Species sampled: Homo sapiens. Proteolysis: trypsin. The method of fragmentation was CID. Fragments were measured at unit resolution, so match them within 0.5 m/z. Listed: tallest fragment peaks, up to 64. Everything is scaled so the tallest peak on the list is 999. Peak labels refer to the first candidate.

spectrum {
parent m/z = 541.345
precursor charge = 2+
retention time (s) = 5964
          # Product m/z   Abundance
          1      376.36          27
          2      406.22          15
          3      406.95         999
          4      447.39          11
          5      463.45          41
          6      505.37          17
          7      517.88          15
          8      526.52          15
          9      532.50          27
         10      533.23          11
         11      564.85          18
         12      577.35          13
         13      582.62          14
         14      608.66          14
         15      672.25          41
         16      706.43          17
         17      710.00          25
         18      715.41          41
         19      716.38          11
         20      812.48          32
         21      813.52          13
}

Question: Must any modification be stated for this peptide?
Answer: Yes, the following: a TMT 6/10/11-plex tag on K8.

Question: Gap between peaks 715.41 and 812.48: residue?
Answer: The spacing comes out at 97.07. That corresponds to proline (P), residue mass 97.05.

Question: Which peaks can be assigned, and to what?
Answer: y(1) +K[+229.1629] = 376.36, y(4) +PLE = 715.41, y(5) +P = 812.48, y(5)++ = 406.95, y(6)++ +L = 463.45, b(6) = 577.35, b(7) +E = 706.43, precursor-H2O++ = 532.50, y(4) iso1 = 716.38, y(5) iso1 = 813.52

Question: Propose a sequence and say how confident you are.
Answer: VGLPPLEK[+229.1629] [99%]